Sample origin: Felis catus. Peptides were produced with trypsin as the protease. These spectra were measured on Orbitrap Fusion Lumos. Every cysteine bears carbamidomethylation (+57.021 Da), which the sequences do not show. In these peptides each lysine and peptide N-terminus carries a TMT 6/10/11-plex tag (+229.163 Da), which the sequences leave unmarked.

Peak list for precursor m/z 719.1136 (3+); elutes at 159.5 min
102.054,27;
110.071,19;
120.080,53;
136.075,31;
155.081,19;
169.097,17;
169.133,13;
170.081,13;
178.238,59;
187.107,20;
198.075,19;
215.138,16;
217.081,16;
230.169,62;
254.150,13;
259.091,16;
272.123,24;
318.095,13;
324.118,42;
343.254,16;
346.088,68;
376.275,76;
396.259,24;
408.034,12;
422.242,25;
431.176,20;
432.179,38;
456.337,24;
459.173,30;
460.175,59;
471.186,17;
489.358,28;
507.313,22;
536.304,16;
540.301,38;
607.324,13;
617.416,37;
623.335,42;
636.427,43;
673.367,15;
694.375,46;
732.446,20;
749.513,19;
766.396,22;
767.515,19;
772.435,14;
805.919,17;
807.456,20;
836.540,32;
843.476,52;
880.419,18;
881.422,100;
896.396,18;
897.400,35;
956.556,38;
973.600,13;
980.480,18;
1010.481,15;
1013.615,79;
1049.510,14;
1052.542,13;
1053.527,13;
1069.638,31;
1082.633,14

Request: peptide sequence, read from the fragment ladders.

A precursor at m/z 719.1136 with charge 3+ means a neutral mass of 2154.319 Da.

y ladder from the C-terminus, baseline water + proton = 19.018:
y1 376.275: +357.257 = K(+229.16)
y2 489.358: +113.083 = L/I
y3 636.427: +147.069 = F
y4 749.513: +113.086 = L/I
y5 836.540: +87.027 = S
y6 973.600: +137.060 = H
From the final y ion to the whole peptide (MH+): 1181.73 = residues left unassigned

b ions read from the N-terminal end; the starting point is a proton (1.007):
b(n) 673.367: +672.360 = residues left unassigned
b(n) 772.435: +99.068 = V
b(n) 843.476: +71.041 = A
b(n) 956.556: +113.080 = L/I
b(n) 1069.638: +113.082 = L/I

From b 1069.638, y 973.600 and the neutral mass: 113.10 = L/I

That gives [gap 672.360]VALLLHSLFLK; these steps do not settle the rest. L is written for L/I.

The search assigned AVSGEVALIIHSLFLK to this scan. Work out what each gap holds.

672.360: (tmt)-AVSGE, 672.365 by calculation
Total: 2154.318 Da calculated, 2154.319 Da from the precursor.

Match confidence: 0.99
Fragment ions:
imm(E)	102.054
imm(H)	110.071
imm(F)	120.080
intact tag	230.169
y1	376.275
y2	489.358
y3	636.427
b5	673.367
y4	749.513
b6	772.435
y5	836.540
b7	843.476
b8	956.556
y6	973.600
b9	1069.638